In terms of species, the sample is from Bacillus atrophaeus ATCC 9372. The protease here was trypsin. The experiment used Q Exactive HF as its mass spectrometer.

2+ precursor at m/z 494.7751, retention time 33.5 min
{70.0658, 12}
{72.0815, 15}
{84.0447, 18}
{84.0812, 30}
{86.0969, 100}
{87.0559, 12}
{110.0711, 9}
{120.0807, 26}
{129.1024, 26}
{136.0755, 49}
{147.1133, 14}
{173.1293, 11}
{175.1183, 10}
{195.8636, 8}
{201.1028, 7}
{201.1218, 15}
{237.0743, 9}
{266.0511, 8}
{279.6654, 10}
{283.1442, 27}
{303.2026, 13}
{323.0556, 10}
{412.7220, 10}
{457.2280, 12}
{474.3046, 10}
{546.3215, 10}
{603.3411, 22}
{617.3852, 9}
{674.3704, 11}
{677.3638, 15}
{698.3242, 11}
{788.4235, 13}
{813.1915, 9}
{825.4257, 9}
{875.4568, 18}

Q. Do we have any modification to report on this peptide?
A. None to report.

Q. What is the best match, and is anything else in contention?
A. ISNAETVVR (99%)

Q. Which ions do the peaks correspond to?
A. Imm-V = 72.0815, Imm-E-H2O = 84.0447, Imm-L/I = 86.0969, Imm-N = 87.0559, a2 = 173.1293, y1 = 175.1183, b2 = 201.1218, y4 = 474.3046, y5 = 603.3411, y6 = 674.3704, b7-NH3 = 698.3242, y7 = 788.4235, y8 = 875.4568

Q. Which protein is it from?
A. Acylneuraminate cytidylyltransferase (BATR1942_16225, A0ABM5M277), residues 88 to 96.

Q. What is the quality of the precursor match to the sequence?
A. Calculated m/z: 494.7747; error: +0.7 ppm.

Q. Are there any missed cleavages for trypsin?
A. The peptide contains none.